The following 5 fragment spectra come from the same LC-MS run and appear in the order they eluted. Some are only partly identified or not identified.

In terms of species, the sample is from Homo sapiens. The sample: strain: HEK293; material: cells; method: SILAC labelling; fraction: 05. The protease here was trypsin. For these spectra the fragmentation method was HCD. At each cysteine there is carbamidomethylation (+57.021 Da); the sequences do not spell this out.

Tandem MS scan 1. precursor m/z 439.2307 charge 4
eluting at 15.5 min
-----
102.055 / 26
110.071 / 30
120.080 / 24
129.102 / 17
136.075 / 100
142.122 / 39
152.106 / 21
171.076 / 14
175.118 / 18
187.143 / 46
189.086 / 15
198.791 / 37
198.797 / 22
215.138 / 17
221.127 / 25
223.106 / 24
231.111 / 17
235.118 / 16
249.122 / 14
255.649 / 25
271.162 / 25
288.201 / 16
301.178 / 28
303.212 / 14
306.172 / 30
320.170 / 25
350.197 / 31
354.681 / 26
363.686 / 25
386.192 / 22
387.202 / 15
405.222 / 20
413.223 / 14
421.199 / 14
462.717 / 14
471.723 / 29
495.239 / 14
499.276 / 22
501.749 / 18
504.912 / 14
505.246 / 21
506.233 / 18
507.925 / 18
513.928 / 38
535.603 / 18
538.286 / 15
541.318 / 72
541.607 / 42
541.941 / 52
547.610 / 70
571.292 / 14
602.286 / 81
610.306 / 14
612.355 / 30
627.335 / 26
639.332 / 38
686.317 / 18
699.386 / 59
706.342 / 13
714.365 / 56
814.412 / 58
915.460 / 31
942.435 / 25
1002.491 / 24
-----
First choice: LTFRPHSTDSATHRK
Certainty: 0.99
Formula: C75H120N26O23 | Calculated mass: 1752.9020 Da | Precursor neutral mass: 1752.894 Da
Ion assignments: 110.07 -> imm. H | 120.08 -> imm. F | 129.10 -> y1-H2O | 187.14 -> a2 | 215.14 -> b2 | 271.16 -> y4++ | 303.21 -> y2 | 350.20 -> y6++ | 405.22 -> int. TFR | 501.75 -> y9++ | 513.93 -> y13+++ | 538.29 -> int. FRPH | 541.32 -> y4 | 547.61 -> y14+++ | 612.36 -> y5 | 699.39 -> y6 | 814.41 -> y7 | 915.46 -> y8 | 1002.49 -> y9

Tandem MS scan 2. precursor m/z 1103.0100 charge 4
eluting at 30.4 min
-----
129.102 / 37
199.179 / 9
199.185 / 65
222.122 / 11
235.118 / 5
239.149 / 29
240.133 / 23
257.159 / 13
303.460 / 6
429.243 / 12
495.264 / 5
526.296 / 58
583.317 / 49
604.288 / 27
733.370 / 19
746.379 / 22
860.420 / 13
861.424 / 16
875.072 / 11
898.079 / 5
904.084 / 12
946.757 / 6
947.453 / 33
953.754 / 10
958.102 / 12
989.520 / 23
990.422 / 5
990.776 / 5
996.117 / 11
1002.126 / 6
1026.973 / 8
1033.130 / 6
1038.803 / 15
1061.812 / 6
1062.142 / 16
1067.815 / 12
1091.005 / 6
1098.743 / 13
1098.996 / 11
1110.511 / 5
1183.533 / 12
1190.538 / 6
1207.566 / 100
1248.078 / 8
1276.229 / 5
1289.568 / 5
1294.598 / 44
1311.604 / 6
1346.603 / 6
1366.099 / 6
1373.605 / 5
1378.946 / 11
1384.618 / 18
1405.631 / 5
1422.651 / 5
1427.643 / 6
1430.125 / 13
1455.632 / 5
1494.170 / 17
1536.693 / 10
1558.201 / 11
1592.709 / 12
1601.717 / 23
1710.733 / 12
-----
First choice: KQPHGGQQKPSYGSGYQSHQGQQ(deam)QSYNQSPYSNYGPPQGK
Certainty: 0.30
Competing matches: KQPHGGQQKPSYGSGYQSHQGQ(deam)QQSYNQSPYSNYGPPQGK, probability 0.15; KQPHGGQQKPSYGSGYQSHQGQQQSYN(deam)QSPYSNYGPPQGK, probability 0.15; KQPHGGQQKPSYGSGYQSHQGQQQ(deam)SYNQSPYSNYGPPQGK, probability 0.10; something unlisted, probability 0.30
Too few site-determining ions to place the modification firmly.
Precursor neutral mass: 4408.011 Da
Ion assignments (top candidate): 129.10 -> y1-H2O | 235.12 -> int. PH | 239.15 -> b2-H2O | 240.13 -> b2-NH3 | 257.16 -> b2 | 429.24 -> y4 | 495.26 -> b9++ | 526.30 -> y5 | 583.32 -> y6 | 604.29 -> y11++ | 733.37 -> b7 | 746.38 -> y7 | 860.42 -> y8 | 861.42 -> b8 | 875.07 -> b24+++ | 904.08 -> b25+++ | 947.45 -> y9 | 958.10 -> y25+++ | 989.52 -> b9 | 1026.97 -> b19++ | 1091.01 -> b20++ | 1098.74 -> prec-NH3++++ | 1099.00 -> prec-NH3++++ iso1 | 1110.51 -> y10 | 1183.53 -> b22++ | 1190.54 -> y11-NH3 | 1207.57 -> y11 | 1248.08 -> b23++ | 1276.23 -> b34+++ | 1294.60 -> y12 | 1346.60 -> b25-H2O++ | 1405.63 -> y13-NH3 | 1422.65 -> y13 | 1427.64 -> y39+++ | 1494.17 -> b27++ | 1536.69 -> y14 | 1558.20 -> b28++ | 1592.71 -> b29-H2O++ | 1601.72 -> b29++ | 1710.73 -> y31++

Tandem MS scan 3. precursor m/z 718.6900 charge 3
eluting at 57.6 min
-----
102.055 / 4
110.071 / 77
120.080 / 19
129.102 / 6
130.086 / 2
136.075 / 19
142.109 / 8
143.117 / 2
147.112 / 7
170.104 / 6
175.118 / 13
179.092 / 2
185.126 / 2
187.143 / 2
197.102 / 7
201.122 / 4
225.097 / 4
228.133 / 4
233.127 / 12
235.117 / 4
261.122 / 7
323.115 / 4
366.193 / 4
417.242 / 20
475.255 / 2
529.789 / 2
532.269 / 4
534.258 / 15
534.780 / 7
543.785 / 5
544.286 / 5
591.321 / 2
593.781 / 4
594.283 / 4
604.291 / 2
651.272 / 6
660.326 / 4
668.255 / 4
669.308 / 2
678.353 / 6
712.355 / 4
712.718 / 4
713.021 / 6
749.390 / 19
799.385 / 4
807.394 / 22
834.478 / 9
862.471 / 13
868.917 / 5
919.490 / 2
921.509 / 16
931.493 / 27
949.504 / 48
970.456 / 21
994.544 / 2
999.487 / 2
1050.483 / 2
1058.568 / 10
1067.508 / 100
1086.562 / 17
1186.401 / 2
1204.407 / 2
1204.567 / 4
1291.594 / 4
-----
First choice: RISAYSALSHPYFQDLER with an M+1 precursor
Certainty: 0.90
Formula: C97H145N27O29 | Calculated mass: 2152.0702 Da | Precursor neutral mass: 2153.048 Da (M+1 peak)
Ion assignments: 102.06 -> imm. E | 110.07 -> imm. H | 120.08 -> imm. F | 136.08 -> imm. Y | 175.12 -> y1 | 185.13 -> int. AL | 197.10 -> int. SH-CO | 201.12 -> int. IS | 225.10 -> int. SH | 233.13 -> int. PY-CO | 235.12 -> int. HP | 261.12 -> int. PY | 366.19 -> b7-H2O++ | 417.24 -> y3 | 475.26 -> b9++ | 532.27 -> y4 | 534.26 -> y8++ | 534.78 -> b10-H2O++ | 543.79 -> b10++ | 544.29 -> b10++ iso1 | 591.32 -> b5 | 593.78 -> y9-H2O++ | 594.28 -> y9-H2O++ iso1 | 651.27 -> int. PYFQD | 660.33 -> y5 | 678.35 -> b6 | 712.36 -> prec-H2O+++ | 749.39 -> b7 | 807.39 -> y6 | 834.48 -> a8 | 862.47 -> b8 | 868.92 -> b15++ | 921.51 -> a9 | 931.49 -> b9-H2O | 949.50 -> b9 | 970.46 -> y7 | 1050.48 -> y8-NH3 | 1058.57 -> a10 | 1067.51 -> y8 | 1086.56 -> b10 | 1204.57 -> y9 | 1291.59 -> y10

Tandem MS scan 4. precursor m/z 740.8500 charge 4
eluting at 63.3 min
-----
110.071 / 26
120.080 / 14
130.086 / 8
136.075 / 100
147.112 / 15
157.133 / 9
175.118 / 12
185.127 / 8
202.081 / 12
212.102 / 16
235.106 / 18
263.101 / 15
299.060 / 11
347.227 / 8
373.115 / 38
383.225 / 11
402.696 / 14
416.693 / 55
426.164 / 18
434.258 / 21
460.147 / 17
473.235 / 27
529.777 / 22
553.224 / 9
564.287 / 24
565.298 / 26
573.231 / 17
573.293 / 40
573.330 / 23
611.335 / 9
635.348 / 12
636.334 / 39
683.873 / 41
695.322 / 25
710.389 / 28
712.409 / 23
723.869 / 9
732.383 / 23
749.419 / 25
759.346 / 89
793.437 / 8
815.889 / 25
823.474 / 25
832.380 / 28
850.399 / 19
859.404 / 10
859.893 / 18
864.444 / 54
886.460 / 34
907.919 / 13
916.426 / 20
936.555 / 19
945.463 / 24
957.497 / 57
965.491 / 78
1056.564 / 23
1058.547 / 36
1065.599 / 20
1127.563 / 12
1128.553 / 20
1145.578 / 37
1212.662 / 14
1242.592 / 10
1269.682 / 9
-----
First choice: RNFNYHILSPCDLSNYTDLAMSTVK with an M+1 precursor
Certainty: 0.75
Competing matches: RNFNYHILSPCDLSN(deam)YTDLAMSTVK, probability 0.15
The 1 Da shift has two readings: isotope or deamidation.
Precursor neutral mass: 2959.371 Da (M+1 peak)
Ion assignments (top candidate): 110.07 -> imm. H | 120.08 -> imm. F | 130.09 -> y1-NH3 | 136.08 -> imm. Y | 147.11 -> y1 | 157.13 -> int. LA-CO | 185.13 -> int. LA | 202.08 -> int. SN | 347.23 -> y3 | 373.12 -> int. PCD | 416.69 -> b6++ | 434.26 -> y4 | 460.15 -> int. SPCD | 473.24 -> b7++ | 529.78 -> b8++ | 564.29 -> b9-H2O++ | 565.30 -> y5 | 573.23 -> int. PCDLS | 573.29 -> b9++ | 636.33 -> y6 | 695.32 -> b5 | 749.42 -> y7 | 759.35 -> b12++ | 815.89 -> b13++ | 832.38 -> b6 | 850.40 -> b14-H2O++ | 859.40 -> b14++ | 864.44 -> y8 | 907.92 -> y16++ | 916.43 -> b15++ | 945.46 -> b7 | 965.49 -> y9 | 1058.55 -> b8 | 1127.56 -> b9-H2O | 1128.55 -> y10 | 1145.58 -> b9 | 1242.59 -> y11

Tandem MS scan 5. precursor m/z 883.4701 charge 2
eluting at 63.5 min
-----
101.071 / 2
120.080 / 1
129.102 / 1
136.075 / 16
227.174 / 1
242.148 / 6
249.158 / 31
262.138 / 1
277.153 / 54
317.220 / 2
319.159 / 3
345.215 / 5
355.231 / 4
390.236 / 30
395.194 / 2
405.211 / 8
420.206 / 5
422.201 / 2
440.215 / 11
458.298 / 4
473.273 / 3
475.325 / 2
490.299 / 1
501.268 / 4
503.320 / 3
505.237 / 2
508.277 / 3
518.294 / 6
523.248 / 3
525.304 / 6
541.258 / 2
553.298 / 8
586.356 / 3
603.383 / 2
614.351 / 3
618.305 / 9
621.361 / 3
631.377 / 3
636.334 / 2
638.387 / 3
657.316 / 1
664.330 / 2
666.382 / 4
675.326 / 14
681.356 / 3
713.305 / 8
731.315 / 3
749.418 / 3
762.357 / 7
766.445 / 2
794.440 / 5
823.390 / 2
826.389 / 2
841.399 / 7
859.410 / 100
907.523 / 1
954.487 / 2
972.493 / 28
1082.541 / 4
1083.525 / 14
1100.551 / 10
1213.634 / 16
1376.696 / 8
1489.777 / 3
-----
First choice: LYLYLQLPSGPTTGDK
Certainty: 0.99
Formula: C82H128N18O25 | Calculated mass: 1764.9298 Da | Precursor neutral mass: 1764.926 Da
Ion assignments: 101.07 -> imm. Q | 129.10 -> y1-H2O | 136.08 -> imm. Y | 242.15 -> int. LQ | 249.16 -> a2 | 262.14 -> y2 | 277.15 -> b2 | 319.16 -> y3 | 355.23 -> int. LQL | 390.24 -> b3 | 405.21 -> int. YLQ | 420.21 -> y4 | 440.22 -> int. YLY | 518.29 -> int. LYLQ | 525.30 -> a4 | 541.26 -> int. PSGPTT | 553.30 -> b4 | 618.31 -> y6 | 638.39 -> a5 | 657.32 -> y7-H2O | 666.38 -> b5 | 675.33 -> y7 | 762.36 -> y8 | 766.45 -> a6 | 794.44 -> b6 | 841.40 -> y9-H2O | 859.41 -> y9 | 907.52 -> b7 | 954.49 -> y10-H2O | 972.49 -> y10 | 1082.54 -> y11-H2O | 1083.53 -> y11-NH3 | 1100.55 -> y11 | 1213.63 -> y12 | 1376.70 -> y13 | 1489.78 -> y14